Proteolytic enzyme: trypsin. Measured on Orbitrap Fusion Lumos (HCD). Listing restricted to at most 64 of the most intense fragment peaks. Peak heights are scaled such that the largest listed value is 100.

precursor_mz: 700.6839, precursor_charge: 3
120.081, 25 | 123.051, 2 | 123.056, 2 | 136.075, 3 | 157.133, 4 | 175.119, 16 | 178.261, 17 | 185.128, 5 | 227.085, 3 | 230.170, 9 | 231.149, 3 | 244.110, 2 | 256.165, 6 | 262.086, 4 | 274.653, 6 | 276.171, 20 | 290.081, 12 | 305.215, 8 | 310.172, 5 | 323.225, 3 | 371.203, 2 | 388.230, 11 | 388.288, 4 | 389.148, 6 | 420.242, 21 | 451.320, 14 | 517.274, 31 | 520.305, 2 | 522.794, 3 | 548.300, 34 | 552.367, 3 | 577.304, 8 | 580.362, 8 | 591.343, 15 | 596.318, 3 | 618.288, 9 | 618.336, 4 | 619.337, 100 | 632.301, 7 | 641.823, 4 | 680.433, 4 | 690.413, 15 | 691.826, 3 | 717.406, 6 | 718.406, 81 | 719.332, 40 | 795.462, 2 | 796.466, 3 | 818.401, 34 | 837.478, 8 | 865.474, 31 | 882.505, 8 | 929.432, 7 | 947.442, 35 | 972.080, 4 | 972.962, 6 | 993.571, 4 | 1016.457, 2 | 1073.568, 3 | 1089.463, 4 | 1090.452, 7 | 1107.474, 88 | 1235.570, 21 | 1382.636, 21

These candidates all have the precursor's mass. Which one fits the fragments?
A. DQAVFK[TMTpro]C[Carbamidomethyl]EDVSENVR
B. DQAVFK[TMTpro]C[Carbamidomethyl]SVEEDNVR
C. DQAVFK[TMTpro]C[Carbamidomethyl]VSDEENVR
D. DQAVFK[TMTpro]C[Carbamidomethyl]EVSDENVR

The answer is D.

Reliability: near certain, 99%
Interpreted peaks: 120.081 imm. F, 175.119 y(1), 305.215 cleaved tag, 371.203 y(3)-NH3, 388.230 y(3), 389.148 internal-C[Carbamidomethyl]EV, 517.274 y(4), 577.304 b(7)^2, 632.301 y(5), 641.823 b(8)^2, 719.332 y(6), 818.401 y(7), 929.432 y(8)-H2O, 947.442 y(8), 993.571 b(6), 1089.463 y(9)-H2O, 1090.452 y(9)-NH3, 1107.474 y(9)